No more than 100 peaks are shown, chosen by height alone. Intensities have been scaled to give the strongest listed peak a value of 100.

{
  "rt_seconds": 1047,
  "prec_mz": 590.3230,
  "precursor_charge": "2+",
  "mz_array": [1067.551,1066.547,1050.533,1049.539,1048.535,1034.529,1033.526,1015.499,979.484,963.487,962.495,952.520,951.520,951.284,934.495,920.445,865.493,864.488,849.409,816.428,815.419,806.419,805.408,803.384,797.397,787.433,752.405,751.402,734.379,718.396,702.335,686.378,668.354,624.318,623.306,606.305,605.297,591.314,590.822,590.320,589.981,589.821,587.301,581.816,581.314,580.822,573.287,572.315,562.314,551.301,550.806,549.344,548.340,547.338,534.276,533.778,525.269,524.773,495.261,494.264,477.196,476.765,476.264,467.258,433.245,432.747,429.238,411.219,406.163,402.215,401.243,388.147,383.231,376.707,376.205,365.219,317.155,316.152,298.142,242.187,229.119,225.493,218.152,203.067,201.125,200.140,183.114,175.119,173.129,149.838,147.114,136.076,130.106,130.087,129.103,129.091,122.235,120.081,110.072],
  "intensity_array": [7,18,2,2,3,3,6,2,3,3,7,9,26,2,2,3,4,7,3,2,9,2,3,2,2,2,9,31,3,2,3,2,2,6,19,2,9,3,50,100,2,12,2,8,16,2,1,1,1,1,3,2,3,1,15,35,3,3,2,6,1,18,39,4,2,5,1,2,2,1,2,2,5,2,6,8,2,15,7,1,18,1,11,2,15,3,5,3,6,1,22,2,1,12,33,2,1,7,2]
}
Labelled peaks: 147.114 (y1) | 218.152 (y2) | 365.219 (y3) | 494.264 (y4) | 623.306 (y5) | 751.402 (y6) | 376.205 (y6++) | 864.488 (y7) | 432.747 (y7++) | 951.520 (y8) | 476.264 (y8++) | 1066.547 (y9) | 533.778 (y9++) | 229.119 (b2) | 316.152 (b3) | 429.238 (b4) | 686.378 (b6) | 815.419 (b7) | 962.495 (b8) | 1033.526 (b9) | 129.103 (y1-H2O) | 130.087 (y1-NH3) | 200.140 (y2-H2O) | 605.297 (y5-H2O) | 734.379 (y6-NH3) | 934.495 (y8-NH3) | 467.258 (y8-H2O++) | 1048.535 (y9-H2O) | 524.773 (y9-H2O++) | 525.269 (y9-NH3++) | 298.142 (b3-H2O) | 201.125 (a2) | 401.243 (a4) | 581.314 (precursor-H2O++) | 590.320 (precursor++) | 203.067 (internal-DS) | 242.187 (internal-LK) | 406.163 (internal-EEF) | 120.081 (F immonium) | 130.106 (y1-H2O isotope) | 317.155 (b3 isotope) | 376.707 (y6++ isotope) | 433.245 (y7++ isotope) | 476.765 (y8++ isotope) | 534.276 (y9++ isotope) | 581.816 (precursor-H2O++ isotope) | 590.822 (precursor++ isotope) | 606.305 (y5-H2O isotope) | 752.405 (y6 isotope) | 816.428 (b7 isotope) | 865.493 (y7 isotope) | 952.520 (y8 isotope) | 1034.529 (b9 isotope) | 1049.539 (y9-H2O isotope) | 1067.551 (y9 isotope)
Leading candidate: LDSLKEEFAK
Certainty: confident
Molecular formula: C53H86N12O18
Calculated mass: 1178.6183 Da
Share of listed intensity explained: 86%
From protein: Mechanosensitive ion channel protein (C3Y92_12630, A0A4P6HLZ3)

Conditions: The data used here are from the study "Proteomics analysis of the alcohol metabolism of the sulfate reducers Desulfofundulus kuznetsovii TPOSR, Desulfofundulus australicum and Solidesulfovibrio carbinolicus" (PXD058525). Experimental condition: material: cells; genotype: wild type; treatment: electron donor: ethanol; dose: 20 mM; medium: sulfate basal medium with cobalt and vitamin B12; time: mid-exponential phase. The digestion used trypsin. Instrument: Orbitrap Exploris 480, HCD.